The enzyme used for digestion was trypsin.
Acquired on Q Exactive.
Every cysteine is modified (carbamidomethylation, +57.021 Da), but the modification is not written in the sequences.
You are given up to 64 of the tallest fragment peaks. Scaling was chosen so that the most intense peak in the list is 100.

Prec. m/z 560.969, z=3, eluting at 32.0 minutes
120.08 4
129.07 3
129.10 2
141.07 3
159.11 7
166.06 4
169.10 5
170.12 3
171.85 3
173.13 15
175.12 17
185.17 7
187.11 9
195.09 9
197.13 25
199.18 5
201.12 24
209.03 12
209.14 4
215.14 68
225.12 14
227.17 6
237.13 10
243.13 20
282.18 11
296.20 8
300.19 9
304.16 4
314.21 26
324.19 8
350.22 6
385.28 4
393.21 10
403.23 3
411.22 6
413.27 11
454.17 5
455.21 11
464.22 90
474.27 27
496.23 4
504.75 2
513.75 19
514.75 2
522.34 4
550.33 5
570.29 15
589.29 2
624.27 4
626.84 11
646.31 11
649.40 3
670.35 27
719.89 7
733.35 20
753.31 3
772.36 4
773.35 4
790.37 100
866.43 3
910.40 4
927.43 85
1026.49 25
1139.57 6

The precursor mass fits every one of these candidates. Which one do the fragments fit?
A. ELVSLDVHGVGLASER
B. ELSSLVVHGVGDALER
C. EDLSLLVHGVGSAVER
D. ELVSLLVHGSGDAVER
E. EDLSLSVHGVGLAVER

Result: D, ELVSLLVHGSGDAVER. Matching b and y ions: 8 for A, 4 for B, 4 for C, 18 for D and 4 for E.

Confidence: 99%
Assigned peaks:
internal-VS-CO 159.11
internal-VS-H2O 169.10
internal-SL-CO 173.13
y1 175.12
internal-VS 187.11
internal-HG 195.09
internal-LL-CO 199.18
internal-SL 201.12
internal-VH-CO 209.14
a2 215.14
b2-H2O 225.12
internal-LL 227.17
internal-VH 237.13
b2 243.13
internal-LVS-H2O 282.18
internal-LVS 300.19
y2 304.16
a3 314.21
b3-H2O 324.19
internal-LVH 350.22
y3 403.23
b4-H2O 411.22
internal-LVSL 413.27
y9-H2O++ 455.21
y9++ 464.22
y4 474.27
y10++ 513.75
y11++ 570.29
y5 589.29
y12++ 626.84
y6 646.31
y13++ 670.35
y14++ 719.89
y7 733.35
y8-H2O 772.36
y8-NH3 773.35
y8 790.37
y9-NH3 910.40
y9 927.43
y10 1026.49
y11 1139.57